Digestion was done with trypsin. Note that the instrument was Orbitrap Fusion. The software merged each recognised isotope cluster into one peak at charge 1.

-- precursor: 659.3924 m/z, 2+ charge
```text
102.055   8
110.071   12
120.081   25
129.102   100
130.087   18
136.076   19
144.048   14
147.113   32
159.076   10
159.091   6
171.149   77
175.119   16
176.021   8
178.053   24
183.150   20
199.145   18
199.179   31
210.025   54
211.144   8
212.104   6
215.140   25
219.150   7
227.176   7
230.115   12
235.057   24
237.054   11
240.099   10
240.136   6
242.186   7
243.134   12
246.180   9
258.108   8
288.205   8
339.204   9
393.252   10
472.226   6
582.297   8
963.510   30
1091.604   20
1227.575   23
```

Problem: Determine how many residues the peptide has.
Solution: It has 11 residues.

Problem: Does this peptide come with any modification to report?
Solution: Negative.

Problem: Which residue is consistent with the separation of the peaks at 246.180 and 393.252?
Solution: A difference of 147.072 is observed; it matches phenylalanine (F), residue mass 147.068.

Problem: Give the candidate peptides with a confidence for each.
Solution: ILKEDVQVFVK 0.99

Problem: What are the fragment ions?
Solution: y1 147.113 | y2 246.180 | y3 393.252 | y8 963.510 | y9 1091.604 | b2 227.176 | y1-H2O 129.102 | y1-NH3 130.087 | a2 199.179 | imm. E 102.055 | imm. F 120.081

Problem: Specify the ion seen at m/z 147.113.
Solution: The ion observed at m/z 147.113 is y1. It represents the last residue (K), charge 1+.

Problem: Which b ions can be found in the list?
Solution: b2.

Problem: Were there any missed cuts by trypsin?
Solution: Uncut after K3; total 1.

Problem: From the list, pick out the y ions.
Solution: y1, y2, y3, y8 and y9.